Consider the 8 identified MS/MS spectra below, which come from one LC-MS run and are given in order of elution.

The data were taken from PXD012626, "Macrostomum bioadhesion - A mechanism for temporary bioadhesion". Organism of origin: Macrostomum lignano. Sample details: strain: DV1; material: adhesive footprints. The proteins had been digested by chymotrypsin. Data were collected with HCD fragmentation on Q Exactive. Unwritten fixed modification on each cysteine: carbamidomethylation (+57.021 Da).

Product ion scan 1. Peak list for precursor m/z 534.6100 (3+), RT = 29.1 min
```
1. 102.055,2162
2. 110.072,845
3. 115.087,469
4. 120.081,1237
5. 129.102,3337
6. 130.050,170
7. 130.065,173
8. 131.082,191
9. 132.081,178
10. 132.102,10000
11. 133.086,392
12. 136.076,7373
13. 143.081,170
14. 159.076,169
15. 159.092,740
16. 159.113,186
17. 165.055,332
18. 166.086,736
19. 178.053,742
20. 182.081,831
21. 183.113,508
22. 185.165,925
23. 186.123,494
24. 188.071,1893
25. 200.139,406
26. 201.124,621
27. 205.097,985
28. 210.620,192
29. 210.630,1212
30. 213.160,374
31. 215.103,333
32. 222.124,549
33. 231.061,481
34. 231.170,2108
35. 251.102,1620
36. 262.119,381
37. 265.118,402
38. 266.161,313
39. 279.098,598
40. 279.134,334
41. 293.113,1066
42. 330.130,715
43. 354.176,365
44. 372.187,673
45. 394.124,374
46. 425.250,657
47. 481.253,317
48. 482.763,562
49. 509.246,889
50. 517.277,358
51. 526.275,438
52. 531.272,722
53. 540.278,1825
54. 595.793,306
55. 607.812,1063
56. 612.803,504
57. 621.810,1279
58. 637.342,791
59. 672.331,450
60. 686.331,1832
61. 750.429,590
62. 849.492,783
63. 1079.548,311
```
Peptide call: GGKEHKIVDDYEVL [99%]
Molecular formula: C71H112N18O24
Error: -0.9 ppm
Explained intensity: 67%
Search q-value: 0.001
Source protein: Uncharacterized protein (BOX15_Mlig012514g1, A0A267FQT9)
Precursor neutral mass: 1600.808 Da
Assigned peaks: 132.102 -> y1, 231.170 -> y2, 372.187 -> b4, 509.246 -> b5, 637.342 -> b6, 750.429 -> b7, 849.492 -> b8, 425.250 -> b8^2+, 482.763 -> b9^2+, 1079.548 -> b10, 540.278 -> b10^2+, 621.810 -> b11^2+, 686.331 -> b12^2+, 213.160 -> y2-H2O, 354.176 -> b4-H2O, 531.272 -> b10-H2O^2+, 612.803 -> b11-H2O^2+, 481.253 -> a5, 186.123 -> internal-GK, 215.103 -> internal-VD, 231.061 -> internal-DD, 251.102 -> internal-DY-CO, 265.118 -> internal-YE-CO, 266.161 -> internal-HK, 279.098 -> internal-DY, 293.113 -> internal-YE, 330.130 -> internal-VDD, 394.124 -> internal-DDY, 102.055 -> immonium E, 110.072 -> immonium H, 136.076 -> immonium Y

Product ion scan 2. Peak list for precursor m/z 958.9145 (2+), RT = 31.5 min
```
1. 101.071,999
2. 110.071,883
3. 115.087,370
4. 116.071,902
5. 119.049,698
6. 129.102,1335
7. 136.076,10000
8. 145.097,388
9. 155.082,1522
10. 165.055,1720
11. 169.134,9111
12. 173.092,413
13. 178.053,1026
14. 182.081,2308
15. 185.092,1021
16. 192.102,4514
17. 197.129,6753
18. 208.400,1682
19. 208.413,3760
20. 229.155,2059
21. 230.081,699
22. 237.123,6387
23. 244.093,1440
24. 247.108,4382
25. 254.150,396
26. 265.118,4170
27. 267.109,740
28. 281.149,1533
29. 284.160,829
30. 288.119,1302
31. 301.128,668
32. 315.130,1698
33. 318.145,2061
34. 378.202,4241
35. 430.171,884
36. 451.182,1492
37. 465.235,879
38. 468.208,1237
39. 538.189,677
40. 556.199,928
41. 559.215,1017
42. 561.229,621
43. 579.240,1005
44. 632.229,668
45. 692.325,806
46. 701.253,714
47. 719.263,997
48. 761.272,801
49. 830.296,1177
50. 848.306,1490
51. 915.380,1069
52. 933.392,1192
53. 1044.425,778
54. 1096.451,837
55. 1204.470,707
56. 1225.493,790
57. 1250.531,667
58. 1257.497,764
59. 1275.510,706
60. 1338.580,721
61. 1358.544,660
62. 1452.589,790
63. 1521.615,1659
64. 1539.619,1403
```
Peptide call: YTADQIEYHESDSPVY [99%]
Molecular formula: C85H117N19O32
Error: +1.7 ppm
Explained intensity: 71%
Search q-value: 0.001
Precursor neutral mass: 1915.814 Da
Assigned peaks: 182.081 -> y1, 281.149 -> y2, 378.202 -> y3, 465.235 -> y4, 933.392 -> y8, 1096.451 -> y9, 1225.493 -> y10, 1338.580 -> y11, 265.118 -> b2, 451.182 -> b4, 579.240 -> b5, 692.325 -> b6, 1250.531 -> b10, 1452.589 -> b12, 1539.619 -> b13, 915.380 -> y8-H2O, 247.108 -> b2-H2O, 318.145 -> b3-H2O, 561.229 -> b5-H2O, 1521.615 -> b13-H2O, 237.123 -> a2, 145.097 -> internal-TA-CO, 155.082 -> internal-TA-H2O, 169.134 -> internal-PV-CO, 173.092 -> internal-TA, 185.092 -> internal-SP, 197.129 -> internal-PV, 244.093 -> internal-DQ, 267.109 -> internal-HE, 284.160 -> internal-SPV, 288.119 -> internal-TAD, 301.128 -> internal-YH, 315.130 -> internal-ADQ, 430.171 -> internal-EYH, 559.215 -> internal-EYHE, 101.071 -> immonium Q, 110.071 -> immonium H, 136.076 -> immonium Y

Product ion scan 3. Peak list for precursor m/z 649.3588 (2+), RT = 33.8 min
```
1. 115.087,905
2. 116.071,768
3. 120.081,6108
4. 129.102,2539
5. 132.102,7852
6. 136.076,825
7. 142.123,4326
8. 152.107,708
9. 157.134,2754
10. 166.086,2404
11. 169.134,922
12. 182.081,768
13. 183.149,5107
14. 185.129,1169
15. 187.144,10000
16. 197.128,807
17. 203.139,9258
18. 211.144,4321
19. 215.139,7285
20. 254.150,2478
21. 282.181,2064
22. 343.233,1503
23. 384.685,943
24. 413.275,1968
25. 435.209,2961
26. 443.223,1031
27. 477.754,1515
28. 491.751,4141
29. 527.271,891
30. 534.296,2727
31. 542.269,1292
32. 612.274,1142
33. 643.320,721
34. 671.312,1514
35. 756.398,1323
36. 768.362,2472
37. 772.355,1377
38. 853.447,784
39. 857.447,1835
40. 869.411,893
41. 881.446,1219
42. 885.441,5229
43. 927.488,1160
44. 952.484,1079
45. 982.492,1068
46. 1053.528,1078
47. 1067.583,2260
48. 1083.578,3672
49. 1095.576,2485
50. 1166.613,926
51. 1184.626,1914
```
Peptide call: ITGVNRDEPLAL [99%]
Molecular formula: C56H96N16O19
Error: -0.6 ppm
Explained intensity: 63%
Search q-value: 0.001
Precursor neutral mass: 1296.703 Da
Assigned peaks: 132.102 -> y1, 203.139 -> y2, 413.275 -> y4, 927.488 -> y8, 1083.578 -> y10, 1184.626 -> y11, 215.139 -> b2, 756.398 -> b7, 885.441 -> b8, 443.223 -> b8^2+, 982.492 -> b9, 491.751 -> b9^2+, 1095.576 -> b10, 1166.613 -> b11, 185.129 -> y2-H2O, 197.128 -> b2-H2O, 254.150 -> b3-H2O, 187.144 -> a2, 857.447 -> a8, 1067.583 -> a10, 183.149 -> internal-PL-CO, 211.144 -> internal-PL, 282.181 -> internal-PLA

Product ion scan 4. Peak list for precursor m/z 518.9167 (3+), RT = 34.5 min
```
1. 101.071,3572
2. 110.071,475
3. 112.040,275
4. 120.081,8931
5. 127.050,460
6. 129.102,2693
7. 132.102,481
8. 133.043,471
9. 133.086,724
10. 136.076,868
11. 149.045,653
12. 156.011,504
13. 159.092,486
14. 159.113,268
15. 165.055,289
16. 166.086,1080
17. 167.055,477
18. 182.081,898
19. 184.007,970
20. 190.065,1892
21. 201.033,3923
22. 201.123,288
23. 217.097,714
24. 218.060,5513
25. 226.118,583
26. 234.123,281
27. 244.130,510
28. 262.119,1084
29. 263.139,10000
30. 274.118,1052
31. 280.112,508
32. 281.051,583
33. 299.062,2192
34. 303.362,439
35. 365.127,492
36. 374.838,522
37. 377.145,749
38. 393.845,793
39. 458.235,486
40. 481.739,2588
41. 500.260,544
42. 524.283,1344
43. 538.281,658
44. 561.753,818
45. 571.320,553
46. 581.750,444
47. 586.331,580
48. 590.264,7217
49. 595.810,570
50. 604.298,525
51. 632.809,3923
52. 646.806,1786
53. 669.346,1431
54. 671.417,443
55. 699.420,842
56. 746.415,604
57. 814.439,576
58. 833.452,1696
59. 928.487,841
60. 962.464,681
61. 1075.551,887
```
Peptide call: GCFNDKSVRDLPF [99%]
Molecular formula: C68H103N19O21S
Error: -0.9 ppm
Explained intensity: 52%
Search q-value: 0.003
Precursor neutral mass: 1553.728 Da
Assigned peaks: 166.086 -> y1, 263.139 -> y2, 746.415 -> y6, 833.452 -> y7, 595.810 -> y10^2+, 669.346 -> y11^2+, 218.060 -> b2, 365.127 -> b3, 590.264 -> b10^2+, 646.806 -> b11^2+, 581.750 -> b10-NH3^2+, 190.065 -> a2, 234.123 -> internal-FN-CO, 244.130 -> internal-DK, 262.119 -> internal-FN, 377.145 -> internal-FND, 458.235 -> internal-SVRD, 120.081 -> immonium F, 133.043 -> immonium C(cam)

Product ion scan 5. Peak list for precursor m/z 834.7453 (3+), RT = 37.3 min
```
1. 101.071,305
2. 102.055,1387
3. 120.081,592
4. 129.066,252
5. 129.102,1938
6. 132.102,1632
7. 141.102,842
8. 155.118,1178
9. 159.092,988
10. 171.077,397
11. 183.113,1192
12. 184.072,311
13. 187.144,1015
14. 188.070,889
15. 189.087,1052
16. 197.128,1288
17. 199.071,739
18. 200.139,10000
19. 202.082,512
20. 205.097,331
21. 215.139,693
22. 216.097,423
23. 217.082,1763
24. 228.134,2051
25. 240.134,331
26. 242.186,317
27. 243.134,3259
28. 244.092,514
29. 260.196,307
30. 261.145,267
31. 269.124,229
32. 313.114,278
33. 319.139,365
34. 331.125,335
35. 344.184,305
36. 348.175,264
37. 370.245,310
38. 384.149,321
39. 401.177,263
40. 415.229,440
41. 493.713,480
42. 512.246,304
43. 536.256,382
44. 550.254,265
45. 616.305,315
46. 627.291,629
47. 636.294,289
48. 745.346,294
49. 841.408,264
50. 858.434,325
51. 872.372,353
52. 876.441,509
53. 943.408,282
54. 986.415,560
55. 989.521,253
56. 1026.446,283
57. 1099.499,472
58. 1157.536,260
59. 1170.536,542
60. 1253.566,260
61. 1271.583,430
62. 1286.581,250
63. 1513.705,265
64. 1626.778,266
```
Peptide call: NINDDEREIATIEIKQSANSEL [90%]
Molecular formula: C103H172N30O42
Error: -4.2 ppm
Explained intensity: 72%
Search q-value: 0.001
Precursor neutral mass: 2501.214 Da
Assigned peaks: 132.102 -> y1, 261.145 -> y2, 348.175 -> y3, 876.441 -> y8, 989.521 -> y9, 228.134 -> b2, 986.415 -> b8, 493.713 -> b8^2+, 1099.499 -> b9, 550.254 -> b9^2+, 1170.536 -> b10, 1271.583 -> b11, 636.294 -> b11^2+, 1513.705 -> b13, 1626.778 -> b14, 243.134 -> y2-H2O, 858.434 -> y8-H2O, 1253.566 -> b11-H2O, 627.291 -> b11-H2O^2+, 200.139 -> a2, 184.072 -> internal-NS-H2O, 187.144 -> internal-TI-CO, 189.087 -> internal-SE-CO, 197.128 -> internal-TI-H2O, 199.071 -> internal-SE-H2O, 202.082 -> internal-NS, 215.139 -> internal-TI, 216.097 -> internal-QS, 217.082 -> internal-SE, 242.186 -> internal-IK, 313.114 -> internal-NSE-H2O, 331.125 -> internal-NSE, 344.184 -> internal-TIE, 370.245 -> internal-IKQ, 401.177 -> internal-DER, 415.229 -> internal-KQSA, 101.071 -> immonium Q, 102.055 -> immonium E

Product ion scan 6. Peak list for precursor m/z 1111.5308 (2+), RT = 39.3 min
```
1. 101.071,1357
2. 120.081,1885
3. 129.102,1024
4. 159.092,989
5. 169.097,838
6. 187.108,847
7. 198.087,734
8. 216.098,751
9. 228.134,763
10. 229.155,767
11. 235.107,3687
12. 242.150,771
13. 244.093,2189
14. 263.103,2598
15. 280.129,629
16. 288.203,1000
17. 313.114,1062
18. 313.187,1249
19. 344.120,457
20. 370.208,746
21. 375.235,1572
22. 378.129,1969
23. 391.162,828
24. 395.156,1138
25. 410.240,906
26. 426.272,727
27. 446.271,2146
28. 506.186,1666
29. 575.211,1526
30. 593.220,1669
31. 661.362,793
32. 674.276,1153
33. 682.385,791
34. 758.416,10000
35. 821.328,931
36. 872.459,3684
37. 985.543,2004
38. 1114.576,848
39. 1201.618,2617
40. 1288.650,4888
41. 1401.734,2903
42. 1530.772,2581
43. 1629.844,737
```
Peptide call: DFDQSVELSSELNPSQASRL [99%]
Molecular formula: C93H148N26O37
Error: -1.3 ppm
Explained intensity: 84%
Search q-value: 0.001
Precursor neutral mass: 2221.047 Da
Assigned peaks: 288.203 -> y2, 375.235 -> y3, 446.271 -> y4, 661.362 -> y6, 758.416 -> y7, 872.459 -> y8, 985.543 -> y9, 1114.576 -> y10, 1201.618 -> y11, 1288.650 -> y12, 1401.734 -> y13, 1530.772 -> y14, 1629.844 -> y15, 263.103 -> b2, 378.129 -> b3, 506.186 -> b4, 593.220 -> b5, 821.328 -> b7, 575.211 -> b5-H2O, 674.276 -> b6-H2O, 235.107 -> a2, 169.097 -> internal-SV-H2O, 187.108 -> internal-SV, 198.087 -> internal-QS-H2O, 216.098 -> internal-QS, 228.134 -> internal-LN, 244.093 -> internal-DQ, 391.162 -> internal-FDQ, 101.071 -> immonium Q, 120.081 -> immonium F

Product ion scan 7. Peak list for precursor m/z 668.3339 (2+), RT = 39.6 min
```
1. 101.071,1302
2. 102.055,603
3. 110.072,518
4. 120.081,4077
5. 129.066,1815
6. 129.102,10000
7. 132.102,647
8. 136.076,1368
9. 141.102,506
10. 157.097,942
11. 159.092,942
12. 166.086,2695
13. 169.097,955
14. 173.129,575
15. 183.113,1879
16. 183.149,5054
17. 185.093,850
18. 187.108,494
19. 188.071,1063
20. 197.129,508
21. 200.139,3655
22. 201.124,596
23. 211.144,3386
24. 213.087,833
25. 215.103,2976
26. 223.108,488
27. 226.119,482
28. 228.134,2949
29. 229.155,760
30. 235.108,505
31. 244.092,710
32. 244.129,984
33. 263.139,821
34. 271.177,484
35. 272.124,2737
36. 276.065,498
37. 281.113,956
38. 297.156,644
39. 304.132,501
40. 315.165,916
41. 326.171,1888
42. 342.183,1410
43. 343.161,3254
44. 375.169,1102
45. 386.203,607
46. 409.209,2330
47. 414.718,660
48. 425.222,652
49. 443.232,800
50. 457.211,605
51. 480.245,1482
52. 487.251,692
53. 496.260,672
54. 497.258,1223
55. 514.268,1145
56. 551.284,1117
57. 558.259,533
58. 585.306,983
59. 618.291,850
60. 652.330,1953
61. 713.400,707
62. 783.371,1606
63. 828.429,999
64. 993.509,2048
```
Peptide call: AGVDPLMTAAKDF [99%]
Molecular formula: C59H94N14O19S
Error: -0.6 ppm
Explained intensity: 51%
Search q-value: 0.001
Precursor neutral mass: 1334.653 Da
Assigned peaks: 166.086 -> y1, 281.113 -> y2, 409.209 -> y3, 480.245 -> y4, 551.284 -> y5, 652.330 -> y6, 783.371 -> y7, 993.509 -> y9, 497.258 -> y9^2+, 129.066 -> b2, 228.134 -> b3, 343.161 -> b4, 101.071 -> a2, 200.139 -> a3, 315.165 -> a4, 226.119 -> internal-TAA-H2O, 244.129 -> internal-TAA, 271.177 -> internal-AAK, 272.124 -> internal-GVD, 304.132 -> internal-MTA, 326.171 -> internal-DPL, 342.183 -> internal-PLM, 375.169 -> internal-MTAA, 386.203 -> internal-AAKD, 443.232 -> internal-PLMT, 457.211 -> internal-DPLM, 514.268 -> internal-PLMTA, 585.306 -> internal-PLMTAA, 120.081 -> immonium F

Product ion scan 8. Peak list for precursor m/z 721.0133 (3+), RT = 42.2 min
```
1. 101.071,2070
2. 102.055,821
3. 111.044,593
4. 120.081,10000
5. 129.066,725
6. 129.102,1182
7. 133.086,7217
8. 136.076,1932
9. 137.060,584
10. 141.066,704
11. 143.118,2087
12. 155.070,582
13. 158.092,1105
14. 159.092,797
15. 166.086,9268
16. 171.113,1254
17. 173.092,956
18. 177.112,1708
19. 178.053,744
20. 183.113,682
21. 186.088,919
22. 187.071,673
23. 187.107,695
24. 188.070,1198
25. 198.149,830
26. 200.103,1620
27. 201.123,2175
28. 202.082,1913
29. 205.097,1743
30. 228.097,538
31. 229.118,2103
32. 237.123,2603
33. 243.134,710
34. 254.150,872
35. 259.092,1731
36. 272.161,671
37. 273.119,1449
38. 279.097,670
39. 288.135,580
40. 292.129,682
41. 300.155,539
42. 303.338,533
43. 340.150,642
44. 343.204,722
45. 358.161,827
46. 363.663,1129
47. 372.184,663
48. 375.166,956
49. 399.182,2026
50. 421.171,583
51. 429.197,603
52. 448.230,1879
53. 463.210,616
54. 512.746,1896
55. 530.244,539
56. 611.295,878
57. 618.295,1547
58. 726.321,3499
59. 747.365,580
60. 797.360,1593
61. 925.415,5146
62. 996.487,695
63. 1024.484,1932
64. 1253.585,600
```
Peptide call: RYQYDAQVATGIEEVSNAF [99%]
Molecular formula: C95H141N25O33
Error: +2.6 ppm
Explained intensity: 76%
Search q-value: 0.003
Precursor neutral mass: 2160.018 Da
Assigned peaks: 166.086 -> y1, 237.123 -> y2, 448.230 -> b3, 611.295 -> b4, 726.321 -> b5, 363.663 -> b5^2+, 797.360 -> b6, 399.182 -> b6^2+, 925.415 -> b7, 463.210 -> b7^2+, 1024.484 -> b8, 512.746 -> b8^2+, 1253.585 -> b11, 421.171 -> y4-NH3, 618.295 -> b11-H2O^2+, 996.487 -> a8, 143.118 -> internal-VA-CO, 158.092 -> internal-NA-CO, 171.113 -> internal-VA, 173.092 -> internal-AT, 186.088 -> internal-NA, 187.071 -> internal-DA, 187.107 -> internal-VS, 200.103 -> internal-AQ, 201.123 -> internal-EV-CO, 202.082 -> internal-SN, 229.118 -> internal-EV, 243.134 -> internal-IE, 254.150 -> internal-VAT-H2O, 259.092 -> internal-EE, 272.161 -> internal-VAT, 273.119 -> internal-SNA, 279.097 -> internal-YD, 292.129 -> internal-YQ, 300.155 -> internal-GIE, 340.150 -> internal-EEV-H2O, 358.161 -> internal-EEV, 429.197 -> internal-GIEE, 101.071 -> immonium Q, 102.055 -> immonium E, 120.081 -> immonium F, 136.076 -> immonium Y